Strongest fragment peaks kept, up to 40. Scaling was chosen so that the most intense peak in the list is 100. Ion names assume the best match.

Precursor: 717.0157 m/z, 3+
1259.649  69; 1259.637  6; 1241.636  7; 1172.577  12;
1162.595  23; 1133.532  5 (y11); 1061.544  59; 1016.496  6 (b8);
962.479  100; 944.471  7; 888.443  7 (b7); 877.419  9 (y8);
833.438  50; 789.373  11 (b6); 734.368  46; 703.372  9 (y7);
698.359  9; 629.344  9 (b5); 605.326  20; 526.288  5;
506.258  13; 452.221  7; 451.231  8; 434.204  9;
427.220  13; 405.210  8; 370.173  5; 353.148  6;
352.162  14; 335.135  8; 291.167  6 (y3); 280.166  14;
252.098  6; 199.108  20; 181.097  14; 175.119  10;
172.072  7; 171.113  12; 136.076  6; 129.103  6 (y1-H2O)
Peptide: MREIVC[+57.0215]VQAGQC[+71.0371]GNQIGSK - 40%

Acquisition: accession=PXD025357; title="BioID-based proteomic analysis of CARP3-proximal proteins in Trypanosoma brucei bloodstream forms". Taxon: Trypanosoma brucei. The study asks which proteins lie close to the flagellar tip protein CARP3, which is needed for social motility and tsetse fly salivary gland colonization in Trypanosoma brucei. Experimental condition: material: cells; time: bloodstream form. Cleaved with trypsin. Run on Q Exactive. The software merged each recognised isotope cluster into one peak at charge 1.